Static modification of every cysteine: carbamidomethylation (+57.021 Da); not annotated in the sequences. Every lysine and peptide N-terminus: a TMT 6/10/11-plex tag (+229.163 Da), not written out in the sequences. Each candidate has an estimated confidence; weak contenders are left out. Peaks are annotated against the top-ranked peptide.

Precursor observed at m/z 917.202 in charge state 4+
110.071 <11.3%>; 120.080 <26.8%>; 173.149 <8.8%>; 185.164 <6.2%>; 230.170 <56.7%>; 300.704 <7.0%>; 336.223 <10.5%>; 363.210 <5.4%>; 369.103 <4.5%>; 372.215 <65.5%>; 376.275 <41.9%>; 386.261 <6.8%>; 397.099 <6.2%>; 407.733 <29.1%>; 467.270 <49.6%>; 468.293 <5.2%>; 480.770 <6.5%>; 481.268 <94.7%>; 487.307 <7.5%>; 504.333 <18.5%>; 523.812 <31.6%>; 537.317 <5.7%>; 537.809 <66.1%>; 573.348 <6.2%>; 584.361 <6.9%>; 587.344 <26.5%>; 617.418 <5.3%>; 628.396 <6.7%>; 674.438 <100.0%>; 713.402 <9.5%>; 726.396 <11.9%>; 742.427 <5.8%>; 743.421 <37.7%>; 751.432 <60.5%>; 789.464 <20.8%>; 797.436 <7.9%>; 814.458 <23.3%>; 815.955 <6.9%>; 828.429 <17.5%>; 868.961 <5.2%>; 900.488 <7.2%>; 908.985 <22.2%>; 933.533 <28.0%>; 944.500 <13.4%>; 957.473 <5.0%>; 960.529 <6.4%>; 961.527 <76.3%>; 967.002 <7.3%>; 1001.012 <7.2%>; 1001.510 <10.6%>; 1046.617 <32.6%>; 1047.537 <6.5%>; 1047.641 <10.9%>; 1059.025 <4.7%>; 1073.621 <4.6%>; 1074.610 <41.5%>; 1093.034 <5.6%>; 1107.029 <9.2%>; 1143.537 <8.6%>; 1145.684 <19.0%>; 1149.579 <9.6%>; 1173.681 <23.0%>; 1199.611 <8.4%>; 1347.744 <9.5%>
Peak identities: 376.28 (y1 +K), 504.33 (y2 +Q), 617.42 (y3 +L), 674.44 (y4 +G), 1107.03 (y15++), 628.40 (b3 +RLE), 743.42 (b4 +D), 372.22 (b4++), 814.46 (b5 +A), 407.73 (b5++), 961.53 (b6 +F), 481.27 (b6++), 1074.61 (b7 +I), 537.81 (b7++), 1173.68 (b8 +V), 587.34 (b8++), 487.31 (y2-NH3), 900.49 (y6-NH3), 742.43 (y9-NH3++), 726.40 (b4-NH3), 363.21 (b4-H2O++), 797.44 (b5-NH3), 944.50 (b6-NH3), 933.53 (a6), 1046.62 (a7), 1145.68 (a8), 584.36 (EPK internal), 713.40 (EEPK internal), 120.08 (immonium F), 230.17 (whole tag)
Best hit: RLEDAFIVIS[+79.9663]DS[+79.9663]DGEEPKEENGLQK - highly likely, 90%
Elemental formula: C144[13C]12H254N35[15N]3O58P2 | Monoisotopic mass: 3664.7883 Da | Matched intensity: 69% | Backbone bonds with an ion: 11 of 24 | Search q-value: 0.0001 | Source protein: BRCA1-A complex subunit RAP80 (UIMC1, Q96RL1) | Neutral mass: 3664.779 Da | Residues the ladder does not order: R1-E3, I9-S10, D11-N21

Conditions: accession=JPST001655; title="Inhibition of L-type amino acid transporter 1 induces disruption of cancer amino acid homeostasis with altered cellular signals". The sample analysed here came from Homo sapiens. Conditions of this sample: material: biliary tract cancer cells; strain: KKU-100; time: 15 min; extract: Fe(III)-IMAC phosphopeptide enrichment. Digestion: trypsin. For these measurements the instrument was Q Exactive.